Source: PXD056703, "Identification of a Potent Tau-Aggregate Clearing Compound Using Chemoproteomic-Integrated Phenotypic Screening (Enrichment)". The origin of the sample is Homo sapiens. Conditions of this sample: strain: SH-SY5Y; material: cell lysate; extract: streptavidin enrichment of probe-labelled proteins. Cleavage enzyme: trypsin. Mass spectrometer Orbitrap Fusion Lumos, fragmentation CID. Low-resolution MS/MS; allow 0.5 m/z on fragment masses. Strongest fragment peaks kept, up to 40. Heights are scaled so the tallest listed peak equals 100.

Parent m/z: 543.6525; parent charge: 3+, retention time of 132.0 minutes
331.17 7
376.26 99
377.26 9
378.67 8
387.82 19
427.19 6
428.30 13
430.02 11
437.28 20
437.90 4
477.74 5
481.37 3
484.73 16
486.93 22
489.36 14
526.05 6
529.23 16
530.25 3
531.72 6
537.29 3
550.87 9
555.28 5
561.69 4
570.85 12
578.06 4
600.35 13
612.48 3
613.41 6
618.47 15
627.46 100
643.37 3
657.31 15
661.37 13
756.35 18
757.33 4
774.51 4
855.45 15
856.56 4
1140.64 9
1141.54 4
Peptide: DSQVVQVVLDGLK(tmt)
Assignment confidence: 0.99
Could also be: none close
Mods: a TMT 6/10/11-plex tag on K13
Calculated mass: 1627.9348 Da
Error: +0.5 ppm
Intensity explained: 87%
Bonds covered: 8 of 12
Protein: Importin subunit alpha-4 (KPNA3, O00505)
Position in protein: 424-436
Organism: Homo sapiens
Precursor neutral mass: 1627.936 Da
Peak annotations:
- y1, 376.26
- y1 M+1, 377.26
- b7^2, 378.67
- y5^2, 387.82
- b8^2 or y6-H2O^2, 428.30
- y6^2, 437.28
- b9^2, 484.73
- y7^2, 486.93
- y2, 489.36
- b5, 529.23
- b5 M+1, 530.25
- y8^2, 550.87
- b11-H2O^2, 561.69
- b11^2, 570.85
- y9^2, 600.35
- b12-H2O^2, 618.47
- b12^2, 627.46
- y4-H2O, 643.37
- b6, 657.31
- y4, 661.37
- b7, 756.35
- b7 M+1, 757.33
- y5, 774.51
- b8, 855.45
- b11, 1140.64
- b11 M+1, 1141.54